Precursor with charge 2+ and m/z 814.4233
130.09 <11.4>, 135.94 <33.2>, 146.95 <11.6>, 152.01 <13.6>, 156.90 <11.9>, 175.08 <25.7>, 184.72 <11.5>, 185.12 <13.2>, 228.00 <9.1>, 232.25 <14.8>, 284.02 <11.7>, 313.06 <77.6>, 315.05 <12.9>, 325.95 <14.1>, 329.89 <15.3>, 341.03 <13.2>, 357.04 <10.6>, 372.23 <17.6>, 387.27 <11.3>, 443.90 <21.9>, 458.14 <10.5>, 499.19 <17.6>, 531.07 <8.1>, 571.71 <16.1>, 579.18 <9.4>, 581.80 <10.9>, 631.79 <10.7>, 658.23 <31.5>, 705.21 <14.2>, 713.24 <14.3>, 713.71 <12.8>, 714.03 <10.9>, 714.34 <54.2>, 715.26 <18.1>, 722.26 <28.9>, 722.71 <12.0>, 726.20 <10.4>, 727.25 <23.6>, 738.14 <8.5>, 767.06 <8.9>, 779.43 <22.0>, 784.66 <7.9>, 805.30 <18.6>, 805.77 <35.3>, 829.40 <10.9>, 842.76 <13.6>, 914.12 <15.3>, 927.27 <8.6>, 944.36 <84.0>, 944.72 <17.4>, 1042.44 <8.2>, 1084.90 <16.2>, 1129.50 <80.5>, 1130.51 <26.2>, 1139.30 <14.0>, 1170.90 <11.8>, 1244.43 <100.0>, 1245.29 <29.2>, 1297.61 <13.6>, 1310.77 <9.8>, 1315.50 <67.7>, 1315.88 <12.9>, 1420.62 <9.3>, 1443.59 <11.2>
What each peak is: 175.08 (y1), 387.27 (y3), 458.14 (y4), 714.34 (y6), 829.40 (y7), 944.36 (y8), 1129.50 (y10), 1244.43 (y11), 1315.50 (y12), 658.23 (y12^2), 1443.59 (y13), 722.26 (y13^2), 185.12 (b2), 313.06 (b3), 499.19 (b5), 1042.44 (b10), 727.25 (b14^2), 805.77 (prec-18^2), 715.26 (y6 M+1), 1130.51 (y10 M+1), 1245.29 (y11 M+1)
Best candidate: ALQADGKDDQQAVLR (near certain)
Calculated monoisotopic mass: 1626.8325 Da
Matched intensity: 57%
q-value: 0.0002
Protein match: NirD/YgiW/YdeI family stress tolerance protein (H16_B0194, Q0K4S9)
Position in protein: 38-52
Measured neutral mass: 1626.832 Da
Order not shown by the fragments: A1-L2, G6-K7, V13-L14

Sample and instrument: The sample was obtained from Cupriavidus necator H16. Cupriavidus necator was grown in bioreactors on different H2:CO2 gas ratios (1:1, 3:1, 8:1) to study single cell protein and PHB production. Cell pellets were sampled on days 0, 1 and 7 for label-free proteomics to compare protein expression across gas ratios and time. enzyme=trypsin. The instrument was Orbitrap Fusion Lumos. Fragment masses are of low resolution, good to about 0.5 m/z.